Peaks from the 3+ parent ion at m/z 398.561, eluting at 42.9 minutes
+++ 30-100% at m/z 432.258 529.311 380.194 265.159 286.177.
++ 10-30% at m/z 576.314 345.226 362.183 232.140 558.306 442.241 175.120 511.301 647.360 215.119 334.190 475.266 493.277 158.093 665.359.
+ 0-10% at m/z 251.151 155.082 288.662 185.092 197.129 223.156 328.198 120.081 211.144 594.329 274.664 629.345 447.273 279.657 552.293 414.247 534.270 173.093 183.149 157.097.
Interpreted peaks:
- y1 +R, 175.120
- y2 +G, 232.140
- y3 +L, 345.226
- y4 +S, 432.258
- y5 +P, 529.311
- y5^2, 265.159
- b3 +ELH, 380.194
- b4 +I, 493.277
- b5 +T, 594.329
- b6 +A, 665.359
- y1-NH3, 158.093
- y3-NH3, 328.198
- y4-H2O, 414.247
- y5-H2O, 511.301
- b3-H2O, 362.183
- b4-H2O, 475.266
- b5-H2O, 576.314
- b5-H2O^2, 288.662
- b6-H2O, 647.360
- internal TA-H2O, 155.082
- internal PS-CO, 157.097
- internal TA, 173.093
- internal PS, 185.092
- internal LH-CO, 223.156
- internal LH, 251.151
- internal ITA, 286.177
Assignment: ELHITAPSLGR (secure)
Mods: none; Chemical formula: C52H88N16O16; Calculated monoisotopic mass: 1192.6564 Da; Intensity explained: 81%; Backbone bonds with an ion: 8 of 10; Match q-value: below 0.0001; Species: Brucella abortus

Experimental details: The sample originates from Brucella abortus. Cells were washed, sonicated in lysis buffer, then proteins were reduced, alkylated and trypsin-digested in solution. Nano-LC C18, 195 min gradient, Q Exactive HF, data-dependent top-15 HCD, label-free quantification with Proteome Discoverer/SEQUEST. The sample: strain: 104-M; material: cells. Protease: trypsin.